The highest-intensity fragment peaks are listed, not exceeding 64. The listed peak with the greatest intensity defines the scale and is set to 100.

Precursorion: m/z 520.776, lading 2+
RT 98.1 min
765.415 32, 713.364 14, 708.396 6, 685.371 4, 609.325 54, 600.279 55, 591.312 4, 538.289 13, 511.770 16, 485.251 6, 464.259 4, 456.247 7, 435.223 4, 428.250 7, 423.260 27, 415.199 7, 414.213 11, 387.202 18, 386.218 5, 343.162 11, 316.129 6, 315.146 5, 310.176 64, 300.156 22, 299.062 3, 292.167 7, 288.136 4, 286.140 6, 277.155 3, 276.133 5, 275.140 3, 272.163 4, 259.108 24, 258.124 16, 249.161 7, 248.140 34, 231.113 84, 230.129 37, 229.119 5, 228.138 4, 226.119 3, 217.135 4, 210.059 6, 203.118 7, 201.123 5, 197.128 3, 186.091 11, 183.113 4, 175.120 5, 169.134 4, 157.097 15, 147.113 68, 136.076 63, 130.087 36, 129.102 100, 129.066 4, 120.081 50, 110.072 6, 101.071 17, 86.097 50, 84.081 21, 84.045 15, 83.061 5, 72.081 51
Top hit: QFGVADLYK
Match confidence: 99%
PTMs: none
Calculated monoisotopic mass: 1039.5338 Da
Matched intensity: 79%
Bond coverage: 7 of 8
Observed mass: 1039.537 Da
Order not shown by the fragments: Q1-F2
Fragment assignments:
  72.081 imm V
  84.045 imm Q-NH3
  84.081 imm K-NH3
  86.097 imm L/I
  101.071 a_1
  120.081 imm F
  129.102 y_1-H2O
  130.087 y_1-NH3
  136.076 imm Y
  147.113 y_1
  157.097 internal GV
  201.123 internal DL-CO
  229.119 internal DL
  248.140 a_2
  249.161 internal LY-CO
  258.124 b_2-H2O
  259.108 b_2-NH3
  276.133 b_2
  277.155 internal LY
  286.140 internal VAD
  292.167 y_2-H2O
  300.156 internal ADL
  310.176 y_2
  315.146 b_3-H2O
  316.129 b_3-NH3
  343.162 internal GVAD
  414.213 b_4-H2O
  415.199 b_4-NH3
  423.260 y_3
  485.251 b_5-H2O
  511.770 parent-H2O++
  538.289 y_4
  591.312 y_5-H2O
  600.279 b_6-H2O
  609.325 y_5
  708.396 y_6
  713.364 b_7-H2O
  765.415 y_7

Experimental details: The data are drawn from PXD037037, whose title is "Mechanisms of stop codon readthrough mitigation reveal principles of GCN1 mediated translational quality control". The study covers Caenorhabditis elegans and Homo sapiens. Cleaved with trypsin. Measured on Q Exactive HF (HCD).